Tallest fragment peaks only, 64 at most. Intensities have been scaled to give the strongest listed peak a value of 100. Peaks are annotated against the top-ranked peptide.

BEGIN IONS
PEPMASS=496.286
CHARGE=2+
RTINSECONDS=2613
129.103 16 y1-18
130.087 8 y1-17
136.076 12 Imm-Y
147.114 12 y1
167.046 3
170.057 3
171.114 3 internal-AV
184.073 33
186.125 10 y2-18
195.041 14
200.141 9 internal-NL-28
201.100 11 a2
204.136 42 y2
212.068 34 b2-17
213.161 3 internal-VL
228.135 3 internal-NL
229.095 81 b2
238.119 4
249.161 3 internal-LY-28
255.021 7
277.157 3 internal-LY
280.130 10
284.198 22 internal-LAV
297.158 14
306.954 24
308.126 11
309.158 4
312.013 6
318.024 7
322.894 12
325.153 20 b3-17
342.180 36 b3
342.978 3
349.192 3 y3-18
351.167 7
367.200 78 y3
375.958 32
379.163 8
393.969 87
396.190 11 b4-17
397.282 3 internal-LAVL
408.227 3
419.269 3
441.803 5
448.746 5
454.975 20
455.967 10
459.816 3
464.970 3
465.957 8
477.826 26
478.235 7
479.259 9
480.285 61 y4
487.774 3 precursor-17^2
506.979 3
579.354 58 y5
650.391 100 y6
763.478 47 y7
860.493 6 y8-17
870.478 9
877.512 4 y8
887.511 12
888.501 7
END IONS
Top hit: NNLAVLYGK (99%)
Molecular formula: C45H74N12O13 | Calculated mass: 990.5498 Da | Explained intensity: 62% | Bonds covered: 8 of 8 | Observed mass: 990.557 Da | Order not shown by the fragments: none

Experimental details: The specimen is from Homo sapiens. Fragmentation was done with HCD.